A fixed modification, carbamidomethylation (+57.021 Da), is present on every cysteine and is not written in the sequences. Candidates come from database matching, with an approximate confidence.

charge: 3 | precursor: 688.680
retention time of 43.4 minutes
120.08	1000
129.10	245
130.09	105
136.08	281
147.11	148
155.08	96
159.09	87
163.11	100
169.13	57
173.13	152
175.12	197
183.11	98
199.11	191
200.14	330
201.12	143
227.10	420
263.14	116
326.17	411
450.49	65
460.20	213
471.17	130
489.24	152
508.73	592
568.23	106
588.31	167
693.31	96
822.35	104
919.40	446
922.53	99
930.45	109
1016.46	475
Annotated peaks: 120.08 -> Imm-F; 129.10 -> y1-18; 130.09 -> y1-17; 136.08 -> Imm-Y; 147.11 -> y1; 173.13 -> a2; 183.11 -> b2-18; 199.11 -> PE-28 internal; 201.12 -> b2; 227.10 -> PE internal; 263.14 -> VY internal; 326.17 -> PEV internal; 460.20 -> y8^2; 471.17 -> PEED internal; 489.24 -> PEVY internal; 508.73 -> y9^2; 568.23 -> PPEED internal; 588.31 -> PEVYV internal; 693.31 -> y6; 822.35 -> y7; 919.40 -> y8; 1016.46 -> y9
Candidates, best first: {"LSPEVYVFLPPEEDQSSK": "90%"}
PTMs: none
Monoisotopic mass: 2063.0099 Da
Intensity explained: 84%
Cleavages seen: 6 of 17
Protein: Immunoglobulin heavy constant epsilon (IGHE, A0A9L0S2W4)
Protein positions: 326-343
Taxon: Equus caballus
Observed mass: 2063.018 Da
Order not fixed by the main ion series: L1-S2, P3-L9, E13-S17

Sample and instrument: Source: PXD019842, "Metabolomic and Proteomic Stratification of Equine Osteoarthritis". Derived from Equus caballus. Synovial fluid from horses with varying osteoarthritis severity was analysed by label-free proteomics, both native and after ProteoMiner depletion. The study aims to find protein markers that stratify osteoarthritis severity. The sample: material: synovial fluid; extract: native (no depletion). Protein cleavage by trypsin. The spectra were recorded on Q Exactive.